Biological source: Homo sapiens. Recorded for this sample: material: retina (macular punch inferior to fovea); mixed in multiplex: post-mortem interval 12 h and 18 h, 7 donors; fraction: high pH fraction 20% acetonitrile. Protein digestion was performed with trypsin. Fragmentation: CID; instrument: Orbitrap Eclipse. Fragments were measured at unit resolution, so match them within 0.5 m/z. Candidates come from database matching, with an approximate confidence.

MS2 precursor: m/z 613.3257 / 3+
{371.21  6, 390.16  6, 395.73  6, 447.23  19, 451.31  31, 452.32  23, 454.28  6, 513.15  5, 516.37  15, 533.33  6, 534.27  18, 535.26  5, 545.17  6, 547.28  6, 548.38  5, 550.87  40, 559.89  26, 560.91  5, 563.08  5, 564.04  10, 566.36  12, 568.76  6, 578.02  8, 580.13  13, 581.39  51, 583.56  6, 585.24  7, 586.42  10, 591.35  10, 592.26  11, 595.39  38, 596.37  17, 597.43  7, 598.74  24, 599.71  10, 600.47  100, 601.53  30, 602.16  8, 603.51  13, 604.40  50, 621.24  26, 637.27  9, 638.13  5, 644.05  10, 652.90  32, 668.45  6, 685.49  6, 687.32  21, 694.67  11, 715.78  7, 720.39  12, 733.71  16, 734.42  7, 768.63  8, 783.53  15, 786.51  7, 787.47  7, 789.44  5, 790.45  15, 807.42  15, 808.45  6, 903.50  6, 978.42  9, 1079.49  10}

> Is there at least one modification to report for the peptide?
Yes, it bears a TMTpro tag on the N-terminus.

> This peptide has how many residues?
Residue count: 14.

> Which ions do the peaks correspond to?
y3 at 390.16, y4 at 447.23, y5 at 534.27, y5 13C at 535.26, b7-18^2 at 550.87, b7^2 at 559.89, b8-18^2 at 600.47, y6 at 621.24, b9-18^2 at 644.05, b9^2 at 652.90, y7 at 720.39, y8-18 at 789.44, b4 at 790.45, y8 at 807.42, y8 13C at 808.45, b5 at 903.50

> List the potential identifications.
[TMTpro]-LQEDLQSVSSGSQR (confidence 0.99)

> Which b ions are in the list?
b4, b5, b7 and b9.

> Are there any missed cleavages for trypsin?
None were missed.

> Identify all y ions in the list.
y3, y4, y5, y6, y7 and y8.

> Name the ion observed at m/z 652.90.
The peak at m/z 652.90 comes from b9^2, that is, the first 9 residues (LQEDLQSVS), charge 2+.